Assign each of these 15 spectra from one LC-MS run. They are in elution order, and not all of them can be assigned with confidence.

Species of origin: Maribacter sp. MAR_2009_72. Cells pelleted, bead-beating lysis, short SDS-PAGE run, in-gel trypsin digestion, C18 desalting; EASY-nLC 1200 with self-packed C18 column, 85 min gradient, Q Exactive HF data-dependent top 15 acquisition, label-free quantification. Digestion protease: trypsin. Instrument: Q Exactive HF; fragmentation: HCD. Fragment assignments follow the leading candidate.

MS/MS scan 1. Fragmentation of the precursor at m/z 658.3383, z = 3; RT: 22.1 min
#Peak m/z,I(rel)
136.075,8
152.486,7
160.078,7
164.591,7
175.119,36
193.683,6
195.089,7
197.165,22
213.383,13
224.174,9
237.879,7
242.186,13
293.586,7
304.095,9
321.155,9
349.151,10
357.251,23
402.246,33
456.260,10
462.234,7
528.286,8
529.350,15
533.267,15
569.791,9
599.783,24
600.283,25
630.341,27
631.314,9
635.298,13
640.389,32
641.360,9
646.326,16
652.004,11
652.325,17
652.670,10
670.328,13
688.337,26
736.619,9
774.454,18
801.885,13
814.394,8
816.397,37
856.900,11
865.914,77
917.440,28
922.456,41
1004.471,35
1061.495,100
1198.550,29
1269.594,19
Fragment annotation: y1 +R 175.119; y3 +QV 402.246; y5 +ND 631.314; y6 +G 688.337; y8 +GA 816.397; y9 +T 917.440; y10 +S 1004.471; y11 +G 1061.495; y12 +H 1198.550; y12++ 599.783; y13 +A 1269.594; y13++ 635.298; y16++ +GYI 801.885; y18++ +GA 865.914; y19++ +I 922.456; b2 +KI 242.186; b8 774.454; b9++ +H 456.260; b11++ +GS 528.286; y6-H2O 670.328; y18-H2O++ 856.900; b2-H2O 224.174; precursor-H2O+++ 652.004; precursor-NH3+++ 652.325; int. HG 195.089; int. GAGY 349.151; imm Y 136.075; y12++ M+1 600.283
Suggested sequence: KIGAGYIAHGSTGAGNDQVR isolated at M+1 [0.99]
Modified residues: none
Calculated monoisotopic mass: 1970.9922 Da
Bonds covered: 13 of 19
Observed mass: 1971.993 Da (M+1 peak)

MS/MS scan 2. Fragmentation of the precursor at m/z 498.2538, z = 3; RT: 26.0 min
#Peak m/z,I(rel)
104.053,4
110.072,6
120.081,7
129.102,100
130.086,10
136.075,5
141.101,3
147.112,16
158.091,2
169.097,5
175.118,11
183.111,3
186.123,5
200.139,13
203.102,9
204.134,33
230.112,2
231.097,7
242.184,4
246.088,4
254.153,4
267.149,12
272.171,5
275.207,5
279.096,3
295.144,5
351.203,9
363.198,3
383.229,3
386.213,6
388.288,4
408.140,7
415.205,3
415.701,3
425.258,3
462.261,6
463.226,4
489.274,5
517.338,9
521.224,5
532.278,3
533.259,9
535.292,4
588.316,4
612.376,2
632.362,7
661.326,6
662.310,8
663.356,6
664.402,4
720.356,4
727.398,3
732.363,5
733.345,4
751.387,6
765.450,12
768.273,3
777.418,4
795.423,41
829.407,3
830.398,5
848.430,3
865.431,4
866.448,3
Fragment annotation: y1 +R 175.118; y5 533.259; y6 +E 662.310; y7 +A 733.345; y8 +P 830.398; y8++ 415.701; b5 535.292; b6 +Q 663.356; y1-NH3 158.091; y4-NH3++ 230.112; imm H 110.072
Suggested sequence: GLHNLQPAEGSVN(deam)R [0.70]
Observed mass: 1491.740 Da

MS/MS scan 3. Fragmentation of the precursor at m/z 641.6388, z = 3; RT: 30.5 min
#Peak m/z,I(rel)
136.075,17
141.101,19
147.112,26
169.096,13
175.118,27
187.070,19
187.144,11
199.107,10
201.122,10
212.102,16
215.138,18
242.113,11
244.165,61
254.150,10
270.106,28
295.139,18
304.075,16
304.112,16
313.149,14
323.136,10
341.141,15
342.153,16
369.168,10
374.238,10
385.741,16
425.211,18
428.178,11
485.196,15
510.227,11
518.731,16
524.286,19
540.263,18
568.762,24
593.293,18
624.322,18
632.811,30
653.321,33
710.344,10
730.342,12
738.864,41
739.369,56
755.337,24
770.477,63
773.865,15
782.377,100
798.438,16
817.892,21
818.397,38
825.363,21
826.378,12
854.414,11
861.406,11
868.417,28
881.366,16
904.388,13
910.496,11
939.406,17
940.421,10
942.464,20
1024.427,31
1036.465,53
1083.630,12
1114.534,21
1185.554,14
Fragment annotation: y1 +R 175.118; y3 +SY 425.211; y4 +V 524.286; y5 +E 653.321; y7 +GD 825.363; y8 +N 939.406; y9 +P 1036.465; y9++ 518.731; y12++ +NRI 710.344; y13++ +G 738.864; y14++ +S 782.377; y15++ +A 817.892; y16++ +T 868.417; b2 +EG 187.070; y9-NH3++ 510.227; y13-NH3++ 730.342; y14-NH3++ 773.865; b3-H2O 270.106; b4-H2O 341.141; b5-H2O 428.178; b6-H2O 485.196; b8-H2O 755.337; b11-H2O++ 540.263; b12-H2O++ 568.762; int. PN 212.102; imm Y 136.075; y13++ M+1 739.369; y15++ M+1 818.397
Suggested sequence: EGTASGNRIPNGDEVSYR isolated at M+1 [0.99]
Modified residues: none
Calculated monoisotopic mass: 1920.8926 Da
Bonds covered: 12 of 17
Observed mass: 1921.895 Da (M+1 peak)

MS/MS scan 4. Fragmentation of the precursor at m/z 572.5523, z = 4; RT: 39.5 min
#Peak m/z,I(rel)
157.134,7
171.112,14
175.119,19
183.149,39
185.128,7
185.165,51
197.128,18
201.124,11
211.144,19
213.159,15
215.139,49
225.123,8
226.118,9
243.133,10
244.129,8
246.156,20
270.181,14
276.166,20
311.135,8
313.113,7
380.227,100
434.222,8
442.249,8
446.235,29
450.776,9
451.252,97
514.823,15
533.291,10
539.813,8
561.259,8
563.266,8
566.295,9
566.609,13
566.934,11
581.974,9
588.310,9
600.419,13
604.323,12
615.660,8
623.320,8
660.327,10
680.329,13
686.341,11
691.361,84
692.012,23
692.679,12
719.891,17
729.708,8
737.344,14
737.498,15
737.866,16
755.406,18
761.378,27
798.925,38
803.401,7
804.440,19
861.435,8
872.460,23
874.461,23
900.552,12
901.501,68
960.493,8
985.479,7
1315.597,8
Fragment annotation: y1 +R 175.119; y2 +T 276.166; y6++ 380.227; y12++ 719.891; y13++ +A 755.406; y14++ +S 798.925; y15++ +F 872.460; y15+++ 581.974; y16+++ +T 615.660; y18+++ +DN 692.012; y19+++ +L 729.708; b2 +VL 213.159; y4-NH3++ 244.129; a2 185.165
Suggested sequence: VLDNTFSAGHKIEDVRVETR isolated at M+1 [0.98]
Modified residues: none
Calculated monoisotopic mass: 2285.1764 Da
Bonds covered: 10 of 19
Observed mass: 2286.180 Da (M+1 peak)

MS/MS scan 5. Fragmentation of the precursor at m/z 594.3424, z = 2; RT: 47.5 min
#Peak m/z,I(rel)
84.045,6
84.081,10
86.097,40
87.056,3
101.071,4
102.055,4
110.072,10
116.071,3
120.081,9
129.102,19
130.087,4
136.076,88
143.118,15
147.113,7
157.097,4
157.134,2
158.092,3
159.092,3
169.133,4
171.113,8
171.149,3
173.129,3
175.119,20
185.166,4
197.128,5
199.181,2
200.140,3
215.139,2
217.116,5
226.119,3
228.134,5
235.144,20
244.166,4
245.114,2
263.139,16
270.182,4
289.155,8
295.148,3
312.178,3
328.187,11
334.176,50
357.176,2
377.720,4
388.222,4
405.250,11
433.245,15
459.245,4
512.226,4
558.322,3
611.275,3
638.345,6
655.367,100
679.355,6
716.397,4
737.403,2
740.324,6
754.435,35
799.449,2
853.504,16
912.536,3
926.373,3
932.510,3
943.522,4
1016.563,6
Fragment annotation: y1 +R 175.119; y2 +H 312.178; y3 +F 459.245; y5 +PV 655.367; y5++ 328.187; y6 +V 754.435; y6++ 377.720; y7 +V 853.504; y8 +Y 1016.563; b2 +GL 171.113; b3 +Y 334.176; b4 +V 433.245; y1-NH3 158.092; y2-NH3 295.148; y5-NH3 638.345; y6-NH3 737.403; a2 143.118; a4 405.250; int. VP-CO 169.133; int. VP 197.128; int. YV-CO 235.144; int. YV 263.139; imm L/I 86.097; imm H 110.072; imm F 120.081; imm Y 136.076
Suggested sequence: GLYVVPVFHR isolated at M+1 [0.99]
Modified residues: none
Calculated monoisotopic mass: 1185.6659 Da
Bonds covered: 7 of 9
Observed mass: 1186.670 Da (M+1 peak)

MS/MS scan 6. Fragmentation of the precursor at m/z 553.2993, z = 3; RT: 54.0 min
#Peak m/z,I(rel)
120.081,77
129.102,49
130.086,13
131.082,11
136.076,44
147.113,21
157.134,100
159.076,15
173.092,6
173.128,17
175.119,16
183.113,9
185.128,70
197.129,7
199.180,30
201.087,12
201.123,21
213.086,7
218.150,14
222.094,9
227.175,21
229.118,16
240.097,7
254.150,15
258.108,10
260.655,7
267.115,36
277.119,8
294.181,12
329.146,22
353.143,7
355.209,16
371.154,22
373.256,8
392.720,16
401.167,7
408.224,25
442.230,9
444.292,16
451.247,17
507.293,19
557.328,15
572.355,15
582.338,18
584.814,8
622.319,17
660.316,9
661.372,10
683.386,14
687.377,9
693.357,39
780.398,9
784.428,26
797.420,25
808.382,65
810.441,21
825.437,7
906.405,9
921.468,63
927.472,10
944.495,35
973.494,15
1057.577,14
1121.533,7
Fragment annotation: y1 +K 147.113; y2 +A 218.150; y3 +H 355.209; y5 +NI 582.338; y6 +T 683.386; y7 +N 797.420; y8 +F 944.495; y9 +L 1057.577; y12++ +AEQ 693.357; b2 +AS 159.076; y1-H2O 129.102; y1-NH3 130.086; y2-NH3 201.123; y7-NH3 780.398; y8-NH3 927.472; y10-NH3++ 584.814; b3-H2O 254.150; a2 131.082; int. AEQ 329.146; int. IAEQ 442.230; imm F 120.081
Suggested sequence: ASIAEQLFNTNIHAK isolated at M+1 [0.90]
Modified residues: none
Calculated monoisotopic mass: 1655.8631 Da
Bonds covered: 10 of 14
Observed mass: 1656.876 Da (M+1 peak)

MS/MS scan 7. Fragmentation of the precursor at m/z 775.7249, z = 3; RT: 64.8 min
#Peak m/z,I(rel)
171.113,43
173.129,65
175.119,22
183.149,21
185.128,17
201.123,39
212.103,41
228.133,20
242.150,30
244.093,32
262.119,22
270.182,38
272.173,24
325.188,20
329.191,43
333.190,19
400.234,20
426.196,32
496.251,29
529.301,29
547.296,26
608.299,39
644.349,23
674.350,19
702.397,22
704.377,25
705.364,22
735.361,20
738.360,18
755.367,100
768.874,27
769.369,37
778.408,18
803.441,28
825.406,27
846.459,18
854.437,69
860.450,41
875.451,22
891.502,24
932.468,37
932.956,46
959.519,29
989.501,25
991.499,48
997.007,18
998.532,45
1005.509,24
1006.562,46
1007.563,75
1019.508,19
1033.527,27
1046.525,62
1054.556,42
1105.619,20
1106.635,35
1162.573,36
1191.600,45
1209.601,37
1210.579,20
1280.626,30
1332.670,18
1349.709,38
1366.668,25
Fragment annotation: y1 +R 175.119; y6 608.299; y7 +F 755.367; y8 +V 854.437; y9 +H 991.499; y9++ 496.251; y14++ 768.874; y15++ +I 825.406; b2 +IS 201.123; b6 674.350; b12 1332.670; b13++ +H 735.361; a2 173.129; y14++ M+1 769.369
Suggested sequence: ISMKDVISTDELHVFTSGTSR isolated at M+2 [0.90]
Modified residues: none
Calculated monoisotopic mass: 2322.1526 Da
Bonds covered: 8 of 20
Observed mass: 2324.153 Da (M+2 peak)

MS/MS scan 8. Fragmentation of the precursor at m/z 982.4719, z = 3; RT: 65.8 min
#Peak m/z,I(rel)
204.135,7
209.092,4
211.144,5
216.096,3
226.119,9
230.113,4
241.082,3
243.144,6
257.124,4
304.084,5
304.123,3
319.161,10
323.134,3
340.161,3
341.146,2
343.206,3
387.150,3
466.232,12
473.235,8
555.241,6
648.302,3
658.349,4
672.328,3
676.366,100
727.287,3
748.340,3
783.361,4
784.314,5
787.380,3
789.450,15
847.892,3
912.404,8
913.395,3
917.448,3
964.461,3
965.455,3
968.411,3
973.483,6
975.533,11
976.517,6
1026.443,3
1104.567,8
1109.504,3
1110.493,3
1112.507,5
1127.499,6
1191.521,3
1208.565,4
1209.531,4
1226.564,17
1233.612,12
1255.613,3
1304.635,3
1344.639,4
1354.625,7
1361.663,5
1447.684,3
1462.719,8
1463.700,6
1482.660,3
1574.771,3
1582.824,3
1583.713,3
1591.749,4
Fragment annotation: y2 +GK 204.135; y3 +D 319.161; y4 +F 466.232; y6 +PL 676.366; y7 +I 789.450; y8 +W 975.533; y9 +E 1104.567; y10 +E 1233.612; y11 +Q 1361.663; y12 +T 1462.719; b2 +NK 243.144; b7 783.361; b8 +E 912.404; b9 +N 1026.443; b10 +T 1127.499; b11 +V 1226.564; b12 +Q 1354.625; b13 +Q 1482.660; b14 +T 1583.713; y6-H2O 658.349; y11-NH3 1344.639; y11-H2O++ 672.328; y13-NH3++ 787.380; b2-NH3 226.119; b10-H2O 1109.504; b10-H2O++ 555.241; b11-H2O 1208.565; b11-NH3 1209.531; b15-NH3++ 847.892; b22-H2O++ 1304.635; int. IP 211.144; int. NT 216.096; int. QT 230.113; int. QQ 257.124; int. QEE 387.150; int. PLFD 473.235
Suggested sequence: NKPEGQEENTVQQTQEEWIPLFDGK isolated at M+1 [0.98]
Modified residues: none
Calculated monoisotopic mass: 2943.3886 Da
Bonds covered: 17 of 24
Observed mass: 2944.394 Da (M+1 peak)

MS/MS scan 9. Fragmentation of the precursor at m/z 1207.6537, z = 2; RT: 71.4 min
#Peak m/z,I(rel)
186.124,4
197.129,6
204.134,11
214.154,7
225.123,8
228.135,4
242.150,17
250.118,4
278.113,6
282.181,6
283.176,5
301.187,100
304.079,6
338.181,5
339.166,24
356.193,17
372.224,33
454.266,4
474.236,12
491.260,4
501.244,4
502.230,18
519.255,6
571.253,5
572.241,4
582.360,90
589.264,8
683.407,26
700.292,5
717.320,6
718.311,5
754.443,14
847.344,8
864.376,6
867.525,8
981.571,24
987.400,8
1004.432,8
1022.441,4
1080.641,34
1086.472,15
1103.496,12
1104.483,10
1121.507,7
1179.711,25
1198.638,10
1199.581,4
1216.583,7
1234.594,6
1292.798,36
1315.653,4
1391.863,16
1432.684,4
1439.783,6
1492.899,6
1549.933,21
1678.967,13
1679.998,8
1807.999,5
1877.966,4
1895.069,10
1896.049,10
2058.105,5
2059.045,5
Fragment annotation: y2 +GK 204.134; y3 +P 301.187; y4 +A 372.224; y6 +PI 582.360; y7 +T 683.407; y8 +A 754.443; y9 +L 867.525; y10 +N 981.571; y11 +V 1080.641; y12 +V 1179.711; y13 +L 1292.798; y14 +V 1391.863; y15 +T 1492.899; y16 +G 1549.933; y17 +E 1678.967; y18 +E 1807.999; y20 +YS 2058.105; b2 +QL 242.150; b3 +N 356.193; b4 +Y 519.255; b7 +SEE 864.376; b9 +GT 1022.441; b10 +V 1121.507; b11 +L 1234.594; y2-H2O 186.124; y3-H2O 283.176; b2-NH3 225.123; b3-H2O 338.181; b3-NH3 339.166; b4-H2O 501.244; b4-NH3 502.230; b5-NH3 589.264; b6-H2O 717.320; b6-NH3 718.311; b7-NH3 847.344; b9-H2O 1004.432; b10-H2O 1103.496; b10-NH3 1104.483; b11-H2O 1216.583; b12-H2O 1315.653; a2 214.154; a4 491.260; precursor-NH3++ 1198.638; int. LN 228.135; int. NY-CO 250.118; int. NY 278.113; int. PIA 282.181
Suggested sequence: QLNYSEEGTVLVVNLATPIAPGK isolated at M+1 [0.99]
Modified residues: none
Calculated monoisotopic mass: 2412.2900 Da
Bonds covered: 19 of 22
Observed mass: 2413.293 Da (M+1 peak)

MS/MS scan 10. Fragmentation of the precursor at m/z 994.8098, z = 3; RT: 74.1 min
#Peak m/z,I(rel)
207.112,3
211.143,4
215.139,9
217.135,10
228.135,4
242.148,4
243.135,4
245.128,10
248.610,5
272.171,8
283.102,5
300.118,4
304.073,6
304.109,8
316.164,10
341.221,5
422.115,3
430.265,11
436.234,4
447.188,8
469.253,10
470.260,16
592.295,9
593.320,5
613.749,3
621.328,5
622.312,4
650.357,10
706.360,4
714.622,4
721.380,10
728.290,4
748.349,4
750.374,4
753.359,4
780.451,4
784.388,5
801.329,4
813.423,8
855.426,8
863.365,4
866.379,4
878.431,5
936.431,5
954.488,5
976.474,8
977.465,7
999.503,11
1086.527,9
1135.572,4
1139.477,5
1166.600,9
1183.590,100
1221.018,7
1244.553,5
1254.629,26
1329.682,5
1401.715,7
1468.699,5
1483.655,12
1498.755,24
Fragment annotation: y3 +NFR 436.234; y5 +TL 650.357; y6 +Y 813.423; y7 +W 999.503; y8 +S 1086.527; y9 +P 1183.590; y9++ 592.295; y10 +A 1254.629; y11 +F 1401.715; y12 +P 1498.755; b5 621.328; b6 +Y 784.388; b7 +A 855.426; b8 +V 954.488; b13 1483.655; int. TL 215.139; int. PF-CO 217.135; int. LN 228.135; int. PF 245.128; int. PFA 316.164
Suggested sequence: SKEYIYAVDENGNPFAPSWYTLNFR isolated at M+1 [0.95]
Modified residues: none
Calculated monoisotopic mass: 2980.4032 Da
Bonds covered: 13 of 24
Observed mass: 2981.408 Da (M+1 peak)

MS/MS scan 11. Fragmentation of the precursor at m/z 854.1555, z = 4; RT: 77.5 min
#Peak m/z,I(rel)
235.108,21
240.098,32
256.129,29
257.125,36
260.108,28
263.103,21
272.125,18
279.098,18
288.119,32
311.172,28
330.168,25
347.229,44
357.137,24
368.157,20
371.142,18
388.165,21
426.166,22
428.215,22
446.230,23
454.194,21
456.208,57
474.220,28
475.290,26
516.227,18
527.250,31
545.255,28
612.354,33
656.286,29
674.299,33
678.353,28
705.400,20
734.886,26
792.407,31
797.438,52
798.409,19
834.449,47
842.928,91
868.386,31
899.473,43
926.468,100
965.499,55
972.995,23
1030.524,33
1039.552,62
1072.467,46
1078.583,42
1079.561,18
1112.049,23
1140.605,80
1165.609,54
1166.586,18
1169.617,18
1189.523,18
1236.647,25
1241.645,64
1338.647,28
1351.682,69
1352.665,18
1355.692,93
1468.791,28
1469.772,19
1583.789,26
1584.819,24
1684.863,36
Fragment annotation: y3 +SIK 347.229; y4 +Q 475.290; y5 +H 612.354; y7 +NA 797.438; y8 +E 926.468; y9 +I 1039.552; y10 +T 1140.605; y11 +T 1241.645; y12 +N 1355.692; y12++ 678.353; y13 +I 1468.791; y13++ 734.886; y14 +D 1583.789; y14++ 792.407; y15 +T 1684.863; y15++ 842.928; y16++ +I 899.473; y17++ +F 972.995; y18++ +D 1030.524; b3 +AES 288.119; b5 +SV 474.220; b6 +A 545.255; b7 +E 674.299; y12-NH3 1338.647; b4-H2O 357.137; b5-H2O 456.208; b6-H2O 527.250; b7-H2O 656.286; int. FD-CO 235.108; int. QQ 257.125; int. FD 263.103; int. ITD 330.168; int. IENA 428.215
Suggested sequence: AESSVAEM(ox)QQQFDFITDINTTIENAHQSIK isolated at M+2 [0.80] / AESSVAEM(ox)QQ(deam)QFDFITDINTTIENAHQSIK isolated at M+1 [0.05] / AESSVAEM(ox)QQQ(deam)FDFITDINTTIENAHQSIK isolated at M+1 [0.05] / AESSVAEM(ox)Q(deam)QQFDFITDINTTIENAHQSIK isolated at M+1 [0.05]
Observed mass: 3412.593 Da (M+2 peak)

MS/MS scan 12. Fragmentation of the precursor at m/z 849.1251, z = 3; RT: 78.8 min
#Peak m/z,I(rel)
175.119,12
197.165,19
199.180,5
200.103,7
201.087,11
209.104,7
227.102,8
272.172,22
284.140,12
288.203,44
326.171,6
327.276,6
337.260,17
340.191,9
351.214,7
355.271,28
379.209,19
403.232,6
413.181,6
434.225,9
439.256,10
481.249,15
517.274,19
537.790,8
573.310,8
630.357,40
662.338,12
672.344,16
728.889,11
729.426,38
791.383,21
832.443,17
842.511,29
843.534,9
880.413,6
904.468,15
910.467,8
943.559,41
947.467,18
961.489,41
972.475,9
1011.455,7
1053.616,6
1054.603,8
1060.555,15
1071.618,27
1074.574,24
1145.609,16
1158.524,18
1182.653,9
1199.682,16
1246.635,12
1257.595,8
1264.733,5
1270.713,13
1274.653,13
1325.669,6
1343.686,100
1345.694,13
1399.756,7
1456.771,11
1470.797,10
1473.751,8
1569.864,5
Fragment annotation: y1 +R 175.119; y2 +L 288.203; y3 +D 403.232; y4 +N 517.274; y5 +L 630.357; y6 +V 729.426; y7 +L 842.511; y8 +T 943.559; y9 +Q 1071.618; y10 +Q 1199.682; y11 +A 1270.713; y12 +E 1399.756; y13 +A 1470.797; b2 +HA 209.104; b4 +GL 379.209; b6 +PW 662.338; b7 +E 791.383; b8 +L 904.468; b9 +G 961.489; b9++ 481.249; b10 +I 1074.574; b10++ 537.790; b11 +A 1145.609; b11++ 573.310; b12 +E 1274.653; b13 +A 1345.694; b14 +Q 1473.751; y9-H2O 1053.616; y10-NH3 1182.653; a4 351.214; int. AQ 200.103; int. AE 201.087; int. PW 284.140; int. PWE 413.181
Suggested sequence: HAGLPWELGIAEAQQTLVLNDLR isolated at M+1 [0.99]
Modified residues: none
Calculated monoisotopic mass: 2543.3496 Da
Bonds covered: 19 of 22
Observed mass: 2544.353 Da (M+1 peak)

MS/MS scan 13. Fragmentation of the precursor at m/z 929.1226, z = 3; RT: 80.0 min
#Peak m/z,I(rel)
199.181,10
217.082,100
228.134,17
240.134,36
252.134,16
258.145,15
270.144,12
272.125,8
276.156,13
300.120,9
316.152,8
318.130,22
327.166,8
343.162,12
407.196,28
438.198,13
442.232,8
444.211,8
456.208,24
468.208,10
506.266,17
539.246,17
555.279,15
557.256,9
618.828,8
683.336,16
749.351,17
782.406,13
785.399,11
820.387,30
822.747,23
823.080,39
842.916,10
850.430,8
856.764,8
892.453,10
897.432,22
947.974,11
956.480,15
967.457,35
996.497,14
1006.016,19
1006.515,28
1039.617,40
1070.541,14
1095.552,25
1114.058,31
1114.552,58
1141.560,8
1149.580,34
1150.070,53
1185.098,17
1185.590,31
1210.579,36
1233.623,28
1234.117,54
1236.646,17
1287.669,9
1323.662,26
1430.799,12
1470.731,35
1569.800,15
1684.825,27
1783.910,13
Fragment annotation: y2 +EK 276.156; y3 +M 407.196; y4 +V 506.266; y6 +NE 749.351; y7 +A 820.387; y8 +F 967.457; y9 +K 1095.552; y10 +D 1210.579; y11 +I 1323.662; y12 +F 1470.731; y13 +V 1569.800; y13++ 785.399; y14 +D 1684.825; y14++ 842.916; y15 +V 1783.910; y15++ 892.453; y16++ +Q 956.480; y17++ +V 1006.016; y18++ +E 1070.541; y19++ +S 1114.058; y20++ +A 1149.580; y21++ +A 1185.098; y22++ +P 1233.623; y22+++ 822.747; b2 +TD 217.082; b3 +T 318.130; b6 +PAA 557.256; y2-H2O 258.145; y16-NH3++ 947.974; b3-H2O 300.120; b5-H2O 468.208; b6-H2O 539.246; int. VQ 228.134; int. PAA 240.134; int. TPA-H2O 252.134; int. TPA 270.144; int. SEV 316.152; int. PAAS 327.166; int. QVD 343.162; int. VQVD 442.232; int. SEVQ 444.211; int. PAASE 456.208; int. PAASEV 555.279; y22+++ M+1 823.080; y17++ M+1 1006.515; y19++ M+1 1114.552; y21++ M+1 1185.590; y22++ M+1 1234.117
Suggested sequence: TDTPAASEVQVDVFIDKFANEVMEK isolated at M+2 [0.99]
Modified residues: none
Calculated monoisotopic mass: 2782.3371 Da
Bonds covered: 21 of 24
Observed mass: 2784.346 Da (M+2 peak)

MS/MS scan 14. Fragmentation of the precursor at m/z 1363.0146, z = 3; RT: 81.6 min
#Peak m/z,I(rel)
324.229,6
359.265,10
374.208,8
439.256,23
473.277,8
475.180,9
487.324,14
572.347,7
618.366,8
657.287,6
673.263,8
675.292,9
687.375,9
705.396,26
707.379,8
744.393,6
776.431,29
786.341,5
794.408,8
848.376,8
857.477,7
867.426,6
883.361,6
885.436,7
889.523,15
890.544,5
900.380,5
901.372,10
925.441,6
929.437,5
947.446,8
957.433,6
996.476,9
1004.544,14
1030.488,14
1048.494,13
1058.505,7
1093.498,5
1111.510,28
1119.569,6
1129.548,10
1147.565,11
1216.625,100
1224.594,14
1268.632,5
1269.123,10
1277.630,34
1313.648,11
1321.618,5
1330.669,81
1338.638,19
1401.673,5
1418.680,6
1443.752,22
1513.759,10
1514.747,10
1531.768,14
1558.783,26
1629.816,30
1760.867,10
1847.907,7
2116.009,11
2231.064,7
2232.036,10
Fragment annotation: y3 +VLK 359.265; y4 +Q 487.324; y5 +M 618.366; y6 +S 705.396; y7 +A 776.431; y8 +I 889.523; y9 +D 1004.544; y10 +D 1119.569; y11 +P 1216.625; y12 +N 1330.669; y13 +I 1443.752; y14 +D 1558.783; y15 +A 1629.816; y16 +M 1760.867; y20 2116.009; y20++ 1058.505; y24++ 1277.630; b7 675.292; b9 +PL 885.436; b10 +Y 1048.494; b11 +V 1147.565; b14 +VDG 1418.680; b15 +I 1531.768; y12-NH3 1313.648; y24-H2O++ 1268.632; y24-NH3++ 1269.123; b7-H2O 657.287; b9-H2O 867.426; b10-H2O 1030.488; b11-H2O 1129.548; b15-H2O 1513.759; b15-NH3 1514.747; int. IPL 324.229; int. PLY 374.208; int. PLID 439.256; int. PLYV 473.277; int. PLYVV 572.347; int. PLYVVD 687.375
Suggested sequence: SISASNDPLYVVDGIPLIDGPNSMADINPDDIASMQVLK isolated at M+2 [0.99]
Modified residues: none
Calculated monoisotopic mass: 4084.0021 Da
Bonds covered: 21 of 38
Observed mass: 4086.022 Da (M+2 peak)

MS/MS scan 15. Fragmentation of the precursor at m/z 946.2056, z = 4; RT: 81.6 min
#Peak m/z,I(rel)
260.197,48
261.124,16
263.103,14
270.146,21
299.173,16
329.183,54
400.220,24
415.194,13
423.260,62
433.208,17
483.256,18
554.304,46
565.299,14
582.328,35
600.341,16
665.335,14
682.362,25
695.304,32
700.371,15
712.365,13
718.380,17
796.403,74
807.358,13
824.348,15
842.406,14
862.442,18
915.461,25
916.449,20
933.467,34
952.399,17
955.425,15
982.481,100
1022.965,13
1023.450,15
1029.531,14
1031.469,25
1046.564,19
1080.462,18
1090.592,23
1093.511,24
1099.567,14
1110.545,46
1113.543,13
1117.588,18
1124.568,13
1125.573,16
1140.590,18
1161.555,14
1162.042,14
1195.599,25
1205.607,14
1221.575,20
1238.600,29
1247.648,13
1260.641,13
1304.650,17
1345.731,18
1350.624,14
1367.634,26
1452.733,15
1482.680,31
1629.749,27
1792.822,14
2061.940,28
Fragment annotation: y2 +LK 260.197; y3 +Y 423.260; y4 +M 554.304; y5 +Q 682.362; y6 +N 796.403; y7 +W 982.481; y8 +Q 1110.545; y9 +Q 1238.600; y10 +E 1367.634; y11 +D 1482.680; y12 +F 1629.749; y13 +Y 1792.822; y16 +PAT 2061.940; y16++ 1031.469; b3 +TNI 329.183; b4 +A 400.220; b6 +TV 600.341; b8 +FD 862.442; b9 +A 933.467; b10 +I 1046.564; b11 +A 1117.588; y5-NH3 665.335; y8-NH3 1093.511; y9-NH3 1221.575; y10-NH3 1350.624; y16-NH3++ 1022.965; b5-H2O 483.256; b6-H2O 582.328; b9-H2O 915.461; b9-NH3 916.449; b10-NH3 1029.531; b11-H2O 1099.567; int. PY 261.124; int. FD 263.103; int. PAT 270.146; int. NIA 299.173; int. VFDA 433.208; int. PATYFD 695.304
Suggested sequence: TNIATVFDAIALNNPYPATYFDEQQWNQMYLK isolated at M+2 [0.40] / TNIATVFDAIALNN(deam)PYPATYFDEQQWNQMYLK isolated at M+1 [0.30] / TNIATVFDAIALN(deam)NPYPATYFDEQQWNQMYLK isolated at M+1 [0.30]
Observed mass: 3780.793 Da (M+2 peak)